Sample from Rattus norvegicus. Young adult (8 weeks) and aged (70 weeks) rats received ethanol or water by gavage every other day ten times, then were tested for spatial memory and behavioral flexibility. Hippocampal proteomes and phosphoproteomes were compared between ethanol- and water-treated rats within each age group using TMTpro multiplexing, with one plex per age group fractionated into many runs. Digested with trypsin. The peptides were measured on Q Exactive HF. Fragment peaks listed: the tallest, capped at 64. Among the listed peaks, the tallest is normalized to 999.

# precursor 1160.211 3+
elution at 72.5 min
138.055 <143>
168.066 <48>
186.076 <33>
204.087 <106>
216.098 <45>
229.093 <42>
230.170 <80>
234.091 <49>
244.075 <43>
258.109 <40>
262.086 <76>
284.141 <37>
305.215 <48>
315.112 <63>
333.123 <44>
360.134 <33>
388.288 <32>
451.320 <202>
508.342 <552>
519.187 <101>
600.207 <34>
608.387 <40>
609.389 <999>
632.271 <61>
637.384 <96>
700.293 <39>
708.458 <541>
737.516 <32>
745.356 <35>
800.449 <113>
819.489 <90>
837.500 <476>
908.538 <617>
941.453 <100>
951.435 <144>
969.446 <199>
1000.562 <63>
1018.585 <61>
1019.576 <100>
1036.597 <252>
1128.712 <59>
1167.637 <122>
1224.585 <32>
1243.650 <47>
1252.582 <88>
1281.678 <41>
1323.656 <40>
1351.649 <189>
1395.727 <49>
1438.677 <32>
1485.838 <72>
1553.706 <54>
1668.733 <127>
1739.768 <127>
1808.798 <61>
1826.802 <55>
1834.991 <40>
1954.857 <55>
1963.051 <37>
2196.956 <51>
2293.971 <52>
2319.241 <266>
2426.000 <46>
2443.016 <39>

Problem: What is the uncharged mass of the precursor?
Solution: 3477.611 Da [(m/z − 1.00728) × 3].

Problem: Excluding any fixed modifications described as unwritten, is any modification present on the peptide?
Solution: Yes, this peptide carries carbamidomethylation on C1 and a TMTpro tag on K29.

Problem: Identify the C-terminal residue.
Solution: K, that is, lysine.

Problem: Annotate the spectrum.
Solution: 216.10 internal SQ, 229.09 internal NN, 234.09 a2, 244.08 b2-18, 258.11 internal QE, 262.09 b2, 284.14 internal PW, 305.22 tag ion, 315.11 b3-18, 333.12 b3, 360.13 internal NNM, 451.32 y1, 508.34 y2, 519.19 b5, 609.39 y3, 632.27 b6, 700.29 internal PWVSDD, 708.46 y4, 745.36 b7, 819.49 y5-18, 837.50 y5, 908.54 y6, 941.45 a9, 951.44 b9-18, 969.45 b9, 1018.59 y7-18, 1019.58 y7-17, 1036.60 y7, 1167.64 y8, 1224.59 a11, 1252.58 b11, 1281.68 y9, 1323.66 a12, 1351.65 b12, 1395.73 y10, 1438.68 b13, 1553.71 b14, 1668.73 b15, 1739.77 b16, 1808.80 b17-18, 1826.80 b17, 1954.86 b18, 2293.97 b21-18, 2426.00 b22-17, 2443.02 b22

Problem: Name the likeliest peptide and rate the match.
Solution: C[Carbamidomethyl]TAGEILSHPWVSDDASQENNMQAEVTGK[TMTpro] [near certain, 99%]